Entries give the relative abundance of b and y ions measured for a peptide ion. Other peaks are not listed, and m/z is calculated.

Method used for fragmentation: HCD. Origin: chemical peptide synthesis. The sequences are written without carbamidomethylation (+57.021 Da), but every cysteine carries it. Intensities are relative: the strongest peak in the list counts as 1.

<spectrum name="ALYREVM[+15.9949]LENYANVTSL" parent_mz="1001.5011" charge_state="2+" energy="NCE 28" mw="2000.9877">
<mzs>132.102 185.128 219.134 320.182 419.250 496.765 504.293 533.293 561.287 618.308 633.336 699.840 732.404 735.358 792.380 841.914 879.439 881.436 892.438 909.441 935.954 992.523 1121.566 1235.609 1398.672 1469.709 1583.752 1654.811 1682.821</mzs>
<intensities>0.04 0.04 0.29 0.30 0.04 0.07 0.08 0.05 0.17 0.51 0.10 1.00 0.33 0.17 0.12 0.66 0.41 0.03 0.06 0.03 0.02 0.42 0.60 0.54 0.31 0.42 0.25 0.10 0.12</intensities>
<annotation>"y1" "b2" "y2" "y3" "y4" "b8 2+" "b4" "y5" "b9 2+" "b10 2+" "b5" "b11 2+" "b6" "b12 2+" "b13 2+" "b14 2+" "b7" "y8" "b15 2+" "y15 2+" "b16 2+" "b8" "b9" "b10" "b11" "b12" "b13" "y14" "b14"</annotation>
</spectrum>

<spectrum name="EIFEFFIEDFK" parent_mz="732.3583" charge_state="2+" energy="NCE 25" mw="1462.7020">
<mzs>147.113 243.134 294.181 390.202 399.705 409.208 473.239 519.245 537.761 538.251 611.295 651.335 666.313 667.837 798.403 813.382 926.466 945.472 1055.508 1074.514 1170.535 1221.583</mzs>
<intensities>0.05 0.43 0.16 0.12 0.01 0.16 0.07 0.13 0.01 0.34 0.24 0.38 0.08 0.01 0.81 0.06 0.03 1.00 0.01 0.51 0.01 0.87</intensities>
<annotation>"y1" "b2" "y2" "b3" "y6 2+" "y3" "y7 2+" "b4" "y8 2+" "y4" "y9 2+" "y5" "b5" "y10 2+" "y6" "b6" "b7" "y7" "b8" "y8" "b9" "y9"</annotation>
</spectrum>

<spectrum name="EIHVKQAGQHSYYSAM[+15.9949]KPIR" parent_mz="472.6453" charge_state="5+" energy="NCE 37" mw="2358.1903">
<mzs>175.119 193.132 240.134 288.203 330.697 366.215 380.193 385.256 409.731 479.261 491.263 513.351 608.315 660.386 684.840 731.423 818.455 981.519</mzs>
<intensities>0.23 0.12 0.04 0.11 0.03 0.02 0.11 1.00 0.04 0.04 0.06 0.21 0.02 0.06 0.04 0.05 0.05 0.03</intensities>
<annotation>"y1" "y3 2+" "b4 2+" "y2" "y5 2+" "y6 2+" "b3" "y3" "y7 2+" "b4" "y8 2+" "y4" "b11 2+" "y5" "y11 2+" "y6" "y7" "y8"</annotation>
</spectrum>